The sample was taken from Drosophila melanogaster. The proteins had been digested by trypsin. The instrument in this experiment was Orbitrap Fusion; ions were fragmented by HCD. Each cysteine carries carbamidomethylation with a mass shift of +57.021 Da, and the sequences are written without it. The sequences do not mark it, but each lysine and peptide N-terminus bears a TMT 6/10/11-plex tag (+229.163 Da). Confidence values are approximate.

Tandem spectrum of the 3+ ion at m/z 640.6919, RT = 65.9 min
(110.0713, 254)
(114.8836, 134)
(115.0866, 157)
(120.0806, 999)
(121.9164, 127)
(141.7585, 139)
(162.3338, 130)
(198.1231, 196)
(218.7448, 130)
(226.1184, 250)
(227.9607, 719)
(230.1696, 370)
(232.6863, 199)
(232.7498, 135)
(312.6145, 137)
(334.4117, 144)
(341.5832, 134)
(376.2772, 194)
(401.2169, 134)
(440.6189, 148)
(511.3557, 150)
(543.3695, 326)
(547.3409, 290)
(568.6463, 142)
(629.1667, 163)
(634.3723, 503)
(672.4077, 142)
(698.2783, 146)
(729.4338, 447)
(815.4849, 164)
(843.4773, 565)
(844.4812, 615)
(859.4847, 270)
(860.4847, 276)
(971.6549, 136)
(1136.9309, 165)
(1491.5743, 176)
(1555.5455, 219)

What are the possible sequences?
LSLEGNFAPQSGNK (99%)

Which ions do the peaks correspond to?
120.0806: imm F, 230.1696: whole tag, 376.2772: y1+, 543.3695: b3+, 547.3409: y3+, 634.3723: y4+, 672.4077: b4+, 729.4338: b5+, 815.4849: a6+, 843.4773: b6+, 844.4812: b6+ isotope, 859.4847: y6+, 860.4847: y6+ isotope

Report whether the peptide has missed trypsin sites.
None.

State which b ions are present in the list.
b3, b4, b5 and b6.